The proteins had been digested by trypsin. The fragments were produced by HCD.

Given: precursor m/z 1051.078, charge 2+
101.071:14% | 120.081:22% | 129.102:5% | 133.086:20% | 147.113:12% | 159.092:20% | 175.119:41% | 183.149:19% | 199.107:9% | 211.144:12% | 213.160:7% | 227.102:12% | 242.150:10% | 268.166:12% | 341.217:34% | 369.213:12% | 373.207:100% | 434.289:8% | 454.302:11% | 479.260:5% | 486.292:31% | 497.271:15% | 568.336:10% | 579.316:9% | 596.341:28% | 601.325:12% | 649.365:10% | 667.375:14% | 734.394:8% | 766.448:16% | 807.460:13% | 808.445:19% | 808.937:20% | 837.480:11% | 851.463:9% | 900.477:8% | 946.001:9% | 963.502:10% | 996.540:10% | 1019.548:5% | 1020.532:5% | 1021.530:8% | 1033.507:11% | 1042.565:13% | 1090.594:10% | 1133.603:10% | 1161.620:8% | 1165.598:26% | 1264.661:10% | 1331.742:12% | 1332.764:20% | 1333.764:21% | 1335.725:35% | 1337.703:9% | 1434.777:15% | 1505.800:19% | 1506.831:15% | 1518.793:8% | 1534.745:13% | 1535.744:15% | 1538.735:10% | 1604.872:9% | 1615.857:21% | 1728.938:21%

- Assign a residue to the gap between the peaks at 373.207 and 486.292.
  The match is leucine or isoleucine (L/I): gap 113.085, residue mass 113.084.

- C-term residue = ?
  Lysine, written K.

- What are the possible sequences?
    PLGTQVAVAVHQWLDIPEK (confidence 0.99)

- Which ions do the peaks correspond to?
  {"y1": 147.113, "y3": 373.207, "y4": 486.292, "y5": 601.325, "y7": 900.477, "y9": 1165.598, "y10": 1264.661, "y11": 1335.725, "y12": 1434.777, "y13": 1505.800, "y14": 1604.872, "y17^2": 946.001, "b2": 211.144, "b3": 268.166, "b4": 369.213, "b5": 497.271, "b6": 596.341, "b7": 667.375, "b8": 766.448, "b9": 837.480, "b15": 1615.857, "b15^2": 808.445, "b16": 1728.938, "y1-H2O": 129.102, "b5-H2O": 479.260, "b6-NH3": 579.316, "b7-H2O": 649.365, "a2": 183.149, "a4": 341.217, "precursor-NH3^2": 1042.565, "internal PE-CO": 199.107, "internal PE": 227.102, "internal AVA": 242.150, "imm. Q": 101.071, "imm. W": 159.092}

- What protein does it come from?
  Selenide, water dikinase 1 (SEPHS1, P49903), residues 202 to 220.

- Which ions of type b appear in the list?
  b2, b3, b4, b5, b6, b7, b8, b9, b15 and b16.

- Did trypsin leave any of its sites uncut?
  None were missed.

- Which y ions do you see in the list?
  y1, y3, y4, y5, y7, y9, y10, y11, y12, y13, y14 and y17.